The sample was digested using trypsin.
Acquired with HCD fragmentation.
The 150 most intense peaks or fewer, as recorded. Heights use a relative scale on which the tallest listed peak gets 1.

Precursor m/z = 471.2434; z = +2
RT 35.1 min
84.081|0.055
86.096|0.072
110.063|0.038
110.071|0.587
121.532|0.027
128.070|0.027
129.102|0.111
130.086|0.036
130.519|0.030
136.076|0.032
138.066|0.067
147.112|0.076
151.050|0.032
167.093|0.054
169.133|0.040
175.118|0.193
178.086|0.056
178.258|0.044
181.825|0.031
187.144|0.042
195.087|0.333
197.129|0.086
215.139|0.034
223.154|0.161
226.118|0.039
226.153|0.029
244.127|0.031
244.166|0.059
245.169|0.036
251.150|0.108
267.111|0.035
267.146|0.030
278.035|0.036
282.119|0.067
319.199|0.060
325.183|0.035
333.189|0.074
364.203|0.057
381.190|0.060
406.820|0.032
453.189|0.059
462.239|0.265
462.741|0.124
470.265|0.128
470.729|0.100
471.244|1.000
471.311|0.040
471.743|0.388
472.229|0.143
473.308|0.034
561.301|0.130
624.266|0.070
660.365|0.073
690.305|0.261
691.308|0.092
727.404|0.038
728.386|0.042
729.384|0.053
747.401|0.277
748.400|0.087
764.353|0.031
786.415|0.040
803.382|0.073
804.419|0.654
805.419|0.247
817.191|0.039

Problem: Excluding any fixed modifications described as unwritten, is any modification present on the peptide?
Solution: No modifications to list.

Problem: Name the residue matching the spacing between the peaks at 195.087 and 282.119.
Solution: The difference is 87.032, which corresponds to serine (S), residue mass 87.032.

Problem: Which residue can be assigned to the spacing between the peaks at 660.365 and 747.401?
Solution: The gap comes to 87.036. The residue that fits is serine (S), residue mass 87.032.

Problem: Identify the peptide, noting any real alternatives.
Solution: HGSVVEASR
Estimated probability: 0.99

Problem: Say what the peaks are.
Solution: 175.118 y_1, 333.189 y_3, 462.239 y_4, 561.301 y_5, 660.365 y_6, 747.401 y_7, 804.419 y_8, 195.087 b_2, 282.119 b_3, 381.190 b_4, 729.384 y_7-H2O, 786.415 y_8-H2O, 167.093 a_2, 471.244 parent^2+, 226.118 int GSV-H2O, 244.127 int GSV, 110.071 imm H, 471.743 parent^2+ isotope, 748.400 y_7 isotope, 805.419 y_8 isotope

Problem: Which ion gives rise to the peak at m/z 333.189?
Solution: Peak at m/z 333.189, assigned y_3: the last 3 residues (ASR), charge 1+.

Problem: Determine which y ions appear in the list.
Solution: y1, y3, y4, y5, y6, y7 and y8.